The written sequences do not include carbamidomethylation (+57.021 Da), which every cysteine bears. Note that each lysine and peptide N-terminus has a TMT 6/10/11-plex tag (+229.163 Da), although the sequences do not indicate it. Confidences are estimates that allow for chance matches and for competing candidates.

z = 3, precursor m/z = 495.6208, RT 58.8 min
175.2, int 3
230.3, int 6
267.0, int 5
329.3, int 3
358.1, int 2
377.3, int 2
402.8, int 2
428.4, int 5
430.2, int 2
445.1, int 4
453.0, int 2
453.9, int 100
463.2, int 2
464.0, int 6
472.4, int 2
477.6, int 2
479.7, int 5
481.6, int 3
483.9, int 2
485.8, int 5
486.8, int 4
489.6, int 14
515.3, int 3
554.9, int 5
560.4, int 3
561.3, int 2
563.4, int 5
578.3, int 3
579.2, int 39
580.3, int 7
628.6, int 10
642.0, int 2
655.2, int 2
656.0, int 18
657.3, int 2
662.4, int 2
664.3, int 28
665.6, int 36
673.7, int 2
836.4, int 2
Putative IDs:
* FSDSSSLKR 0.95
Elemental formula: C59[13C]8H111N15[15N]2O20 | Precursor mass error: +0.4 ppm | Explained intensity: 54% | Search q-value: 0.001 | Precursor neutral mass: 1483.841 Da | Residues whose order the peaks leave open: S2-D3, S4-K8
Ion assignments: y1 175.2, y6++ 453.9, y8++ 554.9, b3 579.2, b8++ 656.0, y2-NH3 515.3, p-H2O+++ 489.6, b3 iso1 580.3

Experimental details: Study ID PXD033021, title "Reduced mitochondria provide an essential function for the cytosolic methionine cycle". The sample was sourced from Paratrimastix pyriformis. Sample details: material: cells; tmt channels: differential centrifugation subcellular fractions (LOPIT). Enzyme used for proteolysis: trypsin. Which instrument and fragmentation? Orbitrap Fusion and CID. Fragment masses are of low resolution, good to about 0.5 m/z.